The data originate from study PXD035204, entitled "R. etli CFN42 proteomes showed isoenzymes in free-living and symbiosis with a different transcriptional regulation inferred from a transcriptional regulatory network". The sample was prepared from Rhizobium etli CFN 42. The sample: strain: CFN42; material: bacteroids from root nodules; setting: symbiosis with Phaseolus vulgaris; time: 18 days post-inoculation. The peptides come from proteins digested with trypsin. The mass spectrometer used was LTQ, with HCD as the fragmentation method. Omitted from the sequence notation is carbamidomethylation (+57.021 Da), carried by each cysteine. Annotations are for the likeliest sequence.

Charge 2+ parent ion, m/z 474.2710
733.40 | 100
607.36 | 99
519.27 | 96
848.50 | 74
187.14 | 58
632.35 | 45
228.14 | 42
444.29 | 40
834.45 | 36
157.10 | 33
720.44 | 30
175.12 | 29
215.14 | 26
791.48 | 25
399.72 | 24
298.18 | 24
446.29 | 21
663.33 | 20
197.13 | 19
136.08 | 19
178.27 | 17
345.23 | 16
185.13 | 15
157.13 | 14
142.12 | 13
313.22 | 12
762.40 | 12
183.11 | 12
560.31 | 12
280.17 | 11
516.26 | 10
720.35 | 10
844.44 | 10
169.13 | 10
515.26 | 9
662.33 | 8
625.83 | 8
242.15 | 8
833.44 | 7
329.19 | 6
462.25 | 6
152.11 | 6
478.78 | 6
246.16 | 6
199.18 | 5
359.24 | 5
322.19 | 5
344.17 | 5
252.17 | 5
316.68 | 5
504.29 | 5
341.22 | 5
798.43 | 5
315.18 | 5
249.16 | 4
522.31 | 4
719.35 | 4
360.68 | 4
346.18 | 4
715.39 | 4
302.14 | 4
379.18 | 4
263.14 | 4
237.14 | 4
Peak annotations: 175.12 = y1+ +R | 462.25 = y3+ +TW | 519.27 = y4+ +G | 632.35 = y5+ +I | 316.68 = y5++ | 733.40 = y6+ +T | 834.45 = y7+ +T | 215.14 = b2+ +LT | 344.17 = y2-NH3+ | 715.39 = y6-H2O+ | 197.13 = b2-H2O+ | 298.18 = b3-H2O+ | 187.14 = a2+
Top candidate: LTTIGTWR 99%
PTMs: none; Calculated monoisotopic mass: 946.5236 Da; Explained intensity: 38%; Bonds covered: 6 of 7; Protein: Riboflavin synthase (ribE, Q2KA22); Position in protein: 74-81; Protein's organism: Rhizobium etli; Observed mass: 946.527 Da
Looks chimeric with: VGALYVVAR [z=2] - 157.10 = b2+ | 228.14 = b3+ | 246.16 = y2+ | 341.22 = b4+ | 345.23 = y3+ | 444.29 = y4+ | 607.36 = y5+ | 720.44 = y6+ | 791.48 = y7+ | 848.50 = y8+